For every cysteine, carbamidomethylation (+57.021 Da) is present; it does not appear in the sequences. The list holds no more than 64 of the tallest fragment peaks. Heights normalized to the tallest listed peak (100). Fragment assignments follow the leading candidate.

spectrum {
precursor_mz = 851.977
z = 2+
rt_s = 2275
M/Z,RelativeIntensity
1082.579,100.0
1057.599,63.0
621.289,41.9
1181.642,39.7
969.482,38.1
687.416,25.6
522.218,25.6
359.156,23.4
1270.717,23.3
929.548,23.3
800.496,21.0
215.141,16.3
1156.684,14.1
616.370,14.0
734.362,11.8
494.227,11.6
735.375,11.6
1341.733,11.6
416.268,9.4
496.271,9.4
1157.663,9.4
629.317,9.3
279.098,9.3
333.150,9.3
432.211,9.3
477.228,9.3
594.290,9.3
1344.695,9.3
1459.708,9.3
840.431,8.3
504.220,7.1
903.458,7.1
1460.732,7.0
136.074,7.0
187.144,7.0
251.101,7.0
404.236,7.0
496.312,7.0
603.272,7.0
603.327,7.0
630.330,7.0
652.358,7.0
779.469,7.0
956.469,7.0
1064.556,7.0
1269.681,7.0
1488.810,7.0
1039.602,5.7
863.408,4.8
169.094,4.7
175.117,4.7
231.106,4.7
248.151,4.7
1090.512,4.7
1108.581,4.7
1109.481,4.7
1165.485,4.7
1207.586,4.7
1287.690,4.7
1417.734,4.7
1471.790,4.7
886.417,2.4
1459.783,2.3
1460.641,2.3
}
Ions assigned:
mz,ion
175.12,y1 +R
416.27,y3 +LQ
616.37,y5 +TV
687.42,y6 +A
800.50,y7 +I
929.55,y8 +E
1057.60,y9 +Q
1156.68,y10 +V
1270.72,y11 +N
1341.73,y12 +A
1488.81,y13 +F
215.14,b2 +TL
903.46,b8
1287.69,b12
1039.60,y9-H2O
1471.79,y13-NH3
629.32,b6-NH3
886.42,b8-NH3
1269.68,b12-H2O
187.14,a2
Top hit: TLFANVQEIATVLQR [99%]
Modifications: none
Share of listed intensity explained: 34%
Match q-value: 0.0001
Observed mass: 1701.939 Da
Residues whose order the peaks leave open: T1-L2, T11-V12, L13-Q14

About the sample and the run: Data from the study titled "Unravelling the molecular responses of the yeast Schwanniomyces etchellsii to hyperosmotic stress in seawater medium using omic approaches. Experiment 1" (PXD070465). The sample: organism: Schwanniomyces etchellsii; strain: CECT 11406; material: yeast cells. Digestion of the proteins employed trypsin. For these measurements the instrument was TripleTOF 6600+.